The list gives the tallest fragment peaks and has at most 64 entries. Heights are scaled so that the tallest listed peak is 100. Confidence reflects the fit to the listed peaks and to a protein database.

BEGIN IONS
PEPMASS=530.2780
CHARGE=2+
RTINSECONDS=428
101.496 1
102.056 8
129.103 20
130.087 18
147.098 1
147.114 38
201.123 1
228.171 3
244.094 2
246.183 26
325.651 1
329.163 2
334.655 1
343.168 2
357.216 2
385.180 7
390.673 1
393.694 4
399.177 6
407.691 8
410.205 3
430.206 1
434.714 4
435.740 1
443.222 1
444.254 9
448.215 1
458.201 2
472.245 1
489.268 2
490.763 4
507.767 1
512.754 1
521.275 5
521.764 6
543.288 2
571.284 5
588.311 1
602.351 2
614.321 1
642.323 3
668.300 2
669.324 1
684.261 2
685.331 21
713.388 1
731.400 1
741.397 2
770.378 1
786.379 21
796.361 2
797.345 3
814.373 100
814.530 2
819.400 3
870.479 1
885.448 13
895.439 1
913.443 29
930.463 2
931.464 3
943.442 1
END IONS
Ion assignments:
814.373 → b7
147.114 → y1
913.443 → b8
246.183 → y2
685.331 → b6
786.379 → a7
129.103 → y1-H2O
130.087 → y1-NH3
885.448 → a8
444.254 → y7++
407.691 → b7++
102.056 → imm(E)
521.764 → precursor-NH3++
399.177 → b7-NH3++
571.284 → b5
521.275 → precursor-H2O++
228.171 → y2-H2O
797.345 → b7-NH3
543.288 → a5
343.168 → b6++
796.361 → b7-H2O
458.201 → b4
489.268 → y4
357.216 → y3-H2O
602.351 → y5
668.300 → b6-NH3
244.094 → int. NE
329.163 → b3
334.655 → b6-NH3++
731.400 → y6
870.479 → y7-NH3
430.206 → a4
448.215 → b8-H2O++
713.388 → y6-H2O
472.245 → y4-NH3
435.740 → y7-NH3++
895.439 → b8-H2O
Plausible peptides:
1) GDRELNEVK	0.99
Mods: none; Chemical formula: C43H74N14O17; Explained intensity: 87%; Cleavages seen: 7 of 8; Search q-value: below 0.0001; Neutral mass: 1058.541 Da; Order taken from the database: G1-D2

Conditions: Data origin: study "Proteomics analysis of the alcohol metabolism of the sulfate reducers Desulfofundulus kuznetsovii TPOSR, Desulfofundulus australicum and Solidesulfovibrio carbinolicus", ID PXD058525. The proteins were cleaved with trypsin. Which instrument and fragmentation? Orbitrap Exploris 480 and HCD.